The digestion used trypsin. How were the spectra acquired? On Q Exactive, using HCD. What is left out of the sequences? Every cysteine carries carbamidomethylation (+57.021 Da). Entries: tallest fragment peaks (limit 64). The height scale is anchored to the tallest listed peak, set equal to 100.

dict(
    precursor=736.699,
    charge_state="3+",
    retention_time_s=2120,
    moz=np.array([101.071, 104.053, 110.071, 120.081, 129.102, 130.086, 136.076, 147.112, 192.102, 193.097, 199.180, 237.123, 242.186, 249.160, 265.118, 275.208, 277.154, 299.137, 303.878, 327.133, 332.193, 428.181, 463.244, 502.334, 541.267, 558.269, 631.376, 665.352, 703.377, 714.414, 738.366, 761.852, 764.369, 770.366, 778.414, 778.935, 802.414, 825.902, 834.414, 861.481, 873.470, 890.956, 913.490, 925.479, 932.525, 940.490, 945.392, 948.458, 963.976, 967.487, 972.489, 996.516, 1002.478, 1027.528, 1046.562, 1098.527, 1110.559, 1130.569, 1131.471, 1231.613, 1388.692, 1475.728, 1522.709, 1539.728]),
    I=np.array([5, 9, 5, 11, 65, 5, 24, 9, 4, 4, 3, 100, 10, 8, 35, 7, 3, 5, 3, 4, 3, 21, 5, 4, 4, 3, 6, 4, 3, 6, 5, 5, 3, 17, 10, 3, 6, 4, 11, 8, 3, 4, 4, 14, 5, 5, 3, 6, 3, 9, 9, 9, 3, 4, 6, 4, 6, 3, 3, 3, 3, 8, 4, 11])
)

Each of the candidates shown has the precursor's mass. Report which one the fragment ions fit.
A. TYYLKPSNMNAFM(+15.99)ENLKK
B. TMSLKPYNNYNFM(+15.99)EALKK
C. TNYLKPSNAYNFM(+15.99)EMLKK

A, peptide TYYLKPSNMNAFM(+15.99)ENLKK. The b and y ion matches total 19 for A, 3 for B and 2 for C.

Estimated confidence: 99%
Identified fragments: a2 = 237.123 | y1-H2O = 129.102 | b2 = 265.118 | imm(Y) = 136.076 | b3 = 428.181 | y13++ = 770.366 | y7 = 925.479 | y13 = 1539.728 | imm(F) = 120.081 | y14++ = 834.414 | y6 = 778.414 | LK internal = 242.186 | b8 = 967.487 | y8 = 996.516 | imm(M) = 104.053 | y1 = 147.112 | y16++ = 972.489 | y7-CH4SO = 861.481 | YL-CO internal = 249.160 | y13-CH4SO = 1475.728 | y2 = 275.208 | y9 = 1110.559 | y5 = 631.376 | y6-CH4SO = 714.414 | y14-CH4SO++ = 802.414 | y9-CH4SO = 1046.562 | PSN internal = 299.137 | y1-NH3 = 130.086 | y13-CH4SO++ = 738.366 | y16-CH4SO++ = 940.490 | y13-NH3++ = 761.852 | y7++ = 463.244 | y15++ = 890.956 | y14-NH3++ = 825.902 | b9 = 1098.527 | YY internal = 327.133 | b4 = 541.267 | y13-NH3 = 1522.709 | y4 = 502.334 | YL internal = 277.154 | y16-NH3++ = 963.976